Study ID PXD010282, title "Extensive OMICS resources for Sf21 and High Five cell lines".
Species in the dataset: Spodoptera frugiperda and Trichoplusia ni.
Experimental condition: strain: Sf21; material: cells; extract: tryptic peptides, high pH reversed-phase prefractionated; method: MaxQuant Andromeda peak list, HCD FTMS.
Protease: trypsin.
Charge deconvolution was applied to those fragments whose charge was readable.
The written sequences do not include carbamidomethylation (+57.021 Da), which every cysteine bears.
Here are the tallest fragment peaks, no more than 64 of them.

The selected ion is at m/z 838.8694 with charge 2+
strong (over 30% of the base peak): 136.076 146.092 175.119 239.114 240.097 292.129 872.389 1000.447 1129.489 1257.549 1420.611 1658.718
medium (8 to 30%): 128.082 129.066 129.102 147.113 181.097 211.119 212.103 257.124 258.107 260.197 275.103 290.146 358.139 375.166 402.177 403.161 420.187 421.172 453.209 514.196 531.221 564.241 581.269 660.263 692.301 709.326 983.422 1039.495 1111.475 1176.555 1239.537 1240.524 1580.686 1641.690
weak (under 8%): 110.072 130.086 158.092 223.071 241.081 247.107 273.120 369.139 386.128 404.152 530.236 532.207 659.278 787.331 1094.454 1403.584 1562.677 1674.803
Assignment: QQYQEQYQQYDR (prob. 99%)
Modified residues: none
Chemical formula: C72H101N21O26
Theoretical neutral mass: 1675.7227 Da
Error: +0.9 ppm
Intensity explained: 71%
Bond coverage: 10 of 11
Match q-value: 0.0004
Observed mass: 1675.724 Da
Fragment matches: 136.076 Y immonium | 158.092 y_1-NH3 | 175.119 y_1 | 239.114 b_2-H2O | 240.097 b_2-NH3 | 257.124 b_2 | 258.107 internal-QE | 273.120 y_2-NH3 | 290.146 y_2 | 292.129 internal-QY | 402.177 b_3-H2O | 403.161 b_3-NH3 | 420.187 b_3 | 421.172 internal-YQE | 453.209 y_3 | 530.236 b_4-H2O | 531.221 b_4-NH3 | 564.241 y_4-NH3 | 581.269 y_4 | 659.278 b_5-H2O | 660.263 b_5-NH3 | 692.301 y_5-NH3 | 709.326 y_5 | 787.331 b_6-H2O | 872.389 y_6 | 983.422 y_7-NH3 | 1000.447 y_7 | 1111.475 y_8-H2O | 1129.489 y_8 | 1239.537 y_9-H2O | 1240.524 y_9-NH3 | 1257.549 y_9 | 1403.584 y_10-NH3 | 1420.611 y_10